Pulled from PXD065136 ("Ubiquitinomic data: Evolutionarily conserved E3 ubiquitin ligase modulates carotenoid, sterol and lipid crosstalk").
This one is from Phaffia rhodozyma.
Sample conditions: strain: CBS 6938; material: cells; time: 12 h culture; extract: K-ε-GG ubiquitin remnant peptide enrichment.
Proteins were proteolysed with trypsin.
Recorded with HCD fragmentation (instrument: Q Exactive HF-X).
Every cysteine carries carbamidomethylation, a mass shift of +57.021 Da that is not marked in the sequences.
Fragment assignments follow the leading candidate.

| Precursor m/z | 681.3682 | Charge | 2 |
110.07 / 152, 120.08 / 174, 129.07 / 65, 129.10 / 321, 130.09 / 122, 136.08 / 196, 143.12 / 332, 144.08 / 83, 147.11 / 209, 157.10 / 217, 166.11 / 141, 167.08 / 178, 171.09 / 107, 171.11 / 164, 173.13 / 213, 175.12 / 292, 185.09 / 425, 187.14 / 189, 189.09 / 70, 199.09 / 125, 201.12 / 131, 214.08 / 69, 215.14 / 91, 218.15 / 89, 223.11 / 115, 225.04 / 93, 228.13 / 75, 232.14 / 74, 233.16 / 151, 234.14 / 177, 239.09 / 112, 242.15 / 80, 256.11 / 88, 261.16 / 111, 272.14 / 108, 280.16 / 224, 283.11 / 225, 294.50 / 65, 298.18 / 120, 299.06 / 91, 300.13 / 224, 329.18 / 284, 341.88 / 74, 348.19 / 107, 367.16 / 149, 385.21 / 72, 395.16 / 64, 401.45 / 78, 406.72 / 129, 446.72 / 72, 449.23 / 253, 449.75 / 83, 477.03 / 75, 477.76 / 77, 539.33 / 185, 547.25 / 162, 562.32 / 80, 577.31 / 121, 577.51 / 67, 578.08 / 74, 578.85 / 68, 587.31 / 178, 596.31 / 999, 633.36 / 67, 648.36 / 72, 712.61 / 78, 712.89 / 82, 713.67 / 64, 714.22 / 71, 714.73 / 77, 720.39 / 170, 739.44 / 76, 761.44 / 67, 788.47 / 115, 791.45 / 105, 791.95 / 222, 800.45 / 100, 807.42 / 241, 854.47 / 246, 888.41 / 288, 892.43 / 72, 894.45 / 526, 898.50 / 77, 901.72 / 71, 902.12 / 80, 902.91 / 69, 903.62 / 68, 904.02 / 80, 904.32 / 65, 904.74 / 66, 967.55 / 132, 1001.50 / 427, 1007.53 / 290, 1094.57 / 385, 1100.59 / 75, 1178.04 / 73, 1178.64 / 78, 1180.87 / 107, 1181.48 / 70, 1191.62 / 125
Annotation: 147.11 y1 | 261.16 y2 | 348.19 y3 | 449.23 y4 | 562.32 y5 | 633.36 y6 | 720.39 y7 | 807.42 y8 | 894.45 y9 | 1007.53 y10 | 1094.57 y11 | 1191.62 y12 | 596.31 y12++ | 171.11 b2 | 129.10 y1-H2O | 130.09 y1-NH3 | 587.31 y12-H2O++ | 143.12 a2 | 280.16 int(LPS-H2O) | 298.18 int(LPS) | 385.21 int(PSLS)
Hits:
#1 GLPSLSSSAITSNK - very high
Chemical formula: C57H100N16O22
Theoretical neutral mass: 1360.7198 Da
Precursor error: +1.5 ppm
Bond coverage: 12 of 13
Order taken from the database: G1-L2